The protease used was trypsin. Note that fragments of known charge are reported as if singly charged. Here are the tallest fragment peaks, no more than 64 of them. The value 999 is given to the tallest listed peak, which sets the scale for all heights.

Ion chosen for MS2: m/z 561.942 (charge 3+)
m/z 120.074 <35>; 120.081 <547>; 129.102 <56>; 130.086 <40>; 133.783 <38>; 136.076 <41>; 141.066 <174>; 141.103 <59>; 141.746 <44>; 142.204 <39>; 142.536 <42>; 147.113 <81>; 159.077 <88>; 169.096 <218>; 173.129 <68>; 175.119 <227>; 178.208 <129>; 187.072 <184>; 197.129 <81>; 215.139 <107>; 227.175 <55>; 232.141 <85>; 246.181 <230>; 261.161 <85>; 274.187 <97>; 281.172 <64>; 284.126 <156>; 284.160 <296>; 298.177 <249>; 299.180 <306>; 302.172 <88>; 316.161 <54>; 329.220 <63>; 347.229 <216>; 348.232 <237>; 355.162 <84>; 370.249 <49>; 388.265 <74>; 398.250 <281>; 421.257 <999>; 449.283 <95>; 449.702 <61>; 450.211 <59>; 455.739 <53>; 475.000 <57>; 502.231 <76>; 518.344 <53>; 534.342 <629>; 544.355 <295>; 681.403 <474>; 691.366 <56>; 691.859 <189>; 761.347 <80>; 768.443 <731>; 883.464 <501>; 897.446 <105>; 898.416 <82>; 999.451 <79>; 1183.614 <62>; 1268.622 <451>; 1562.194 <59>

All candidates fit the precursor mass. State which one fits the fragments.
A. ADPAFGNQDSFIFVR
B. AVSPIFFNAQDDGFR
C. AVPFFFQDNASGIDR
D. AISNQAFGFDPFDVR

Option A. Matches among the b and y ions: 11 for A, 1 for B, 1 for C and 2 for D.

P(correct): 99%
Peak identities:
421.257  y3
768.443  y6
534.342  y4
120.081  imm. F
883.464  y7
681.403  y5
175.119  y1
169.096  internal-PA
691.859  y12-H2O 2+
187.072  b2
284.126  b3
274.187  y2
159.077  a2
261.161  internal-FI
355.162  b4
502.231  b5
141.103  internal-PA-CO